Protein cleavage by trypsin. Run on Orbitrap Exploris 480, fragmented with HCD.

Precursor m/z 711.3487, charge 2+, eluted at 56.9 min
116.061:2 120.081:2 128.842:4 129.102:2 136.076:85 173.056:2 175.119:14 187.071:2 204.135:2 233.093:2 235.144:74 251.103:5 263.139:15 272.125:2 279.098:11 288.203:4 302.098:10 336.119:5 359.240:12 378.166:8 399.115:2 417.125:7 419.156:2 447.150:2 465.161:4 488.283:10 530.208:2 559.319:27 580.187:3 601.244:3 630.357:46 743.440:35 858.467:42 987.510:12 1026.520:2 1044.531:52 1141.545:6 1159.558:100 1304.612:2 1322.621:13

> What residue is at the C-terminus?
R (arginine).

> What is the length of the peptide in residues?
Residue count: 13.

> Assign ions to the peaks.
[(175.119, "y1 +R"), (288.203, "y2 +I"), (359.240, "y3 +A"), (488.283, "y4 +E"), (559.319, "y5 +A"), (630.357, "y6 +A"), (743.440, "y7 +L"), (858.467, "y8 +D"), (987.510, "y9 +E"), (1044.531, "y10 +G"), (1159.558, "y11 +D"), (1322.621, "y12 +Y"), (263.139, "b2 +VY"), (378.166, "b3 +D"), (1026.520, "y10-H2O"), (1141.545, "y11-H2O"), (1304.612, "y12-H2O"), (235.144, "a2"), (173.056, "internal-DG"), (187.071, "internal-GE"), (251.103, "internal-YD-CO"), (272.125, "internal-AAE"), (279.098, "internal-YD"), (302.098, "internal-DGE"), (336.119, "internal-YDG"), (417.125, "internal-DGED"), (465.161, "internal-YDGE"), (136.076, "Imm-Y")]

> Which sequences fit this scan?
VYDGEDLAAEAIR, 99%

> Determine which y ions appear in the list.
y1, y2, y3, y4, y5, y6, y7, y8, y9, y10, y11 and y12.

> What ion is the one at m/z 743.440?
The ion observed at m/z 743.440 is y7. It represents the last 7 residues (LAAEAIR), charge 1+.

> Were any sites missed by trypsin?
None present.

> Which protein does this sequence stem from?
Dihydroxy-acid dehydratase (ilvD, A0A857DJ01), residues 406 to 418.